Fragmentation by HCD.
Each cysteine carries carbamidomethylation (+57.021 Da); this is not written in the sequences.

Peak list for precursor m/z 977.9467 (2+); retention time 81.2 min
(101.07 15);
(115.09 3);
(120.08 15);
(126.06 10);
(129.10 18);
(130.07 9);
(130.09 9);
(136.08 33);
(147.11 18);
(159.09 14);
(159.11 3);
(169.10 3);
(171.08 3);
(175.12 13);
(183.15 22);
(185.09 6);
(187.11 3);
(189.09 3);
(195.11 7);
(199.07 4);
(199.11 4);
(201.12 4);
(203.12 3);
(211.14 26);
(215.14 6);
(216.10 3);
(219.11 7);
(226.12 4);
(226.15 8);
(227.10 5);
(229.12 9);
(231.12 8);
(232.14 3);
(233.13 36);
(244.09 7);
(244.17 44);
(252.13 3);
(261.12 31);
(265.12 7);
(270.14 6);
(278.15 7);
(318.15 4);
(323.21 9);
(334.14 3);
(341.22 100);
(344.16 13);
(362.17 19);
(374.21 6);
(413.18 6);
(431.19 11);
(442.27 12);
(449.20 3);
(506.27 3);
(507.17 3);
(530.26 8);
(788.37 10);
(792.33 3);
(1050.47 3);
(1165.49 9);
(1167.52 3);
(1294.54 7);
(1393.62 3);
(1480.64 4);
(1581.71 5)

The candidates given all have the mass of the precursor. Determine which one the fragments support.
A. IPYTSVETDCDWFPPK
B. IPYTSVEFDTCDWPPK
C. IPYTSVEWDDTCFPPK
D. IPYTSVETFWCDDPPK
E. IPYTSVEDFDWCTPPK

E, peptide IPYTSVEDFDWCTPPK.

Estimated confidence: 99%
Explained peaks:
m/z 147.11: y1
m/z 244.17: y2
m/z 341.22: y3
m/z 442.27: y4
m/z 788.37: y6
m/z 1050.47: y8
m/z 1165.49: y9
m/z 1294.54: y10
m/z 1393.62: y11
m/z 1480.64: y12
m/z 1581.71: y13
m/z 211.14: b2
m/z 374.21: b3
m/z 1167.52: b10
m/z 129.10: y1-H2O
m/z 130.09: y1-NH3
m/z 226.15: y2-H2O
m/z 323.21: y3-H2O
m/z 183.15: a2
m/z 159.11: internal SV-CO
m/z 169.10: internal SV-H2O
m/z 171.08: internal TS-H2O
m/z 187.11: internal SV
m/z 189.09: internal TS
m/z 195.11: internal PP
m/z 199.11: internal TP
m/z 201.12: internal VE-CO
m/z 229.12: internal VE
m/z 233.13: internal PY-CO
m/z 261.12: internal PY
m/z 265.12: internal YT
m/z 344.16: internal PYT-H2O
m/z 362.17: internal PYT
m/z 449.20: internal PYTS
m/z 507.17: internal EDFD
m/z 120.08: imm F
m/z 136.08: imm Y
m/z 159.09: imm W